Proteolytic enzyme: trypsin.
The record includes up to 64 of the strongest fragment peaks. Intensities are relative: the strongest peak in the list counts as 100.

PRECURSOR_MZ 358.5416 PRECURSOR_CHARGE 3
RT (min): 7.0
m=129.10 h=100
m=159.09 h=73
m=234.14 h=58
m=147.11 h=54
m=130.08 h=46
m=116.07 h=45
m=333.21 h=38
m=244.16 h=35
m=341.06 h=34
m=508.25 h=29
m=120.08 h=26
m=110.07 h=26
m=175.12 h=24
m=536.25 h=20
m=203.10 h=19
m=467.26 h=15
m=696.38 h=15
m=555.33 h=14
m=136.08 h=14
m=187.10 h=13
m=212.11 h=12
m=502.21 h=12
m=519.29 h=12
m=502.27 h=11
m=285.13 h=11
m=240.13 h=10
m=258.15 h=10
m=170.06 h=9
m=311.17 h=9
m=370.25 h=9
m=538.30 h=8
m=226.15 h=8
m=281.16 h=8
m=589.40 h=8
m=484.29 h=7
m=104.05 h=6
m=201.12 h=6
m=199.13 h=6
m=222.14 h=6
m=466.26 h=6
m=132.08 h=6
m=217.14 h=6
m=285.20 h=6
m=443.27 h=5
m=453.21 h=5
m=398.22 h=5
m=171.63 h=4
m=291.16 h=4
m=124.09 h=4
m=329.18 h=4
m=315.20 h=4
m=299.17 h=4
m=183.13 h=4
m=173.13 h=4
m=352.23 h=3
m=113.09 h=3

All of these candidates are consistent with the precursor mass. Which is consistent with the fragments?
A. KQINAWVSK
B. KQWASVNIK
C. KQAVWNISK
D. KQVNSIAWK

A. Matching b and y ions: 7 for A, 1 for B, 2 for C and 1 for D.

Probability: 99%
What each peak is: y1 at 147.11, y2 at 234.14, y3 at 333.21, y4 at 519.29, b3 at 370.25, b4 at 484.29, b5 at 555.33, y3-H2O at 315.20, y4-NH3 at 502.27, b2-NH3 at 240.13, b2-H2O++ at 120.08, b3-H2O at 352.23, b4-NH3 at 467.26, b5-NH3 at 538.30, internal INA at 299.17, W immonium at 159.09